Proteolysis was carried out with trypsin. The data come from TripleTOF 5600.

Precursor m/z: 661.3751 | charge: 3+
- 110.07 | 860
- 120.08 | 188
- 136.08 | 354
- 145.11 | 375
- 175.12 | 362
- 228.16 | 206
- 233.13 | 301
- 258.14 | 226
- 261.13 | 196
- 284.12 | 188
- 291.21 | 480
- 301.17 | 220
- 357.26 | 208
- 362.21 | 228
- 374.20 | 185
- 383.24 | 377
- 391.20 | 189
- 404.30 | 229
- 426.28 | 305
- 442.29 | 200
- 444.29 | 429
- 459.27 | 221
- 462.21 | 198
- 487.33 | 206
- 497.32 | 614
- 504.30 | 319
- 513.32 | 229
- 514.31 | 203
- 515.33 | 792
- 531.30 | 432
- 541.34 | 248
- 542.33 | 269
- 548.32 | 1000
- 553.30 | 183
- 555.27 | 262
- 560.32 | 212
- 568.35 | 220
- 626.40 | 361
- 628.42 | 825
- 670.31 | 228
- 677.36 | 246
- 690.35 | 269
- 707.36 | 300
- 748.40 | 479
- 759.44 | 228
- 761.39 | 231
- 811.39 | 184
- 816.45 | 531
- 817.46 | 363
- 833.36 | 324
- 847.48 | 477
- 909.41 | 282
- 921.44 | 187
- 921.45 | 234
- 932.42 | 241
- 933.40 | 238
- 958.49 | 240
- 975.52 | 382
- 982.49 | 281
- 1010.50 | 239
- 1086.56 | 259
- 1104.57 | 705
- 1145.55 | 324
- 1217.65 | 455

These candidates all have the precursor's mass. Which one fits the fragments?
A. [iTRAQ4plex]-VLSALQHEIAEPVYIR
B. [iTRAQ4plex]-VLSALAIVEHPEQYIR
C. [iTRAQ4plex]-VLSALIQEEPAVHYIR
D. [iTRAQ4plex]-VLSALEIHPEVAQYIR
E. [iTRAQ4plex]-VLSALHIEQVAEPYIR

E
How many b and y ions match? 6 for A, 5 for B, 5 for C, 7 for D and 14 for E.

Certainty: near certain
Peak assignments: 110.07 -> imm. H, 136.08 -> imm. Y, 145.11 -> tag ion, 175.12 -> y1, 357.26 -> b2, 383.24 -> b6++, 426.28 -> b3-H2O, 444.29 -> b3, 487.33 -> a4, 497.32 -> b4-H2O, 504.30 -> b8++, 515.33 -> b4, 531.30 -> y4-NH3, 548.32 -> y4, 628.42 -> b5, 677.36 -> y5, 748.40 -> y6, 847.48 -> y7, 958.49 -> y8-NH3, 975.52 -> y8, 1086.56 -> y9-H2O, 1104.57 -> y9, 1217.65 -> y10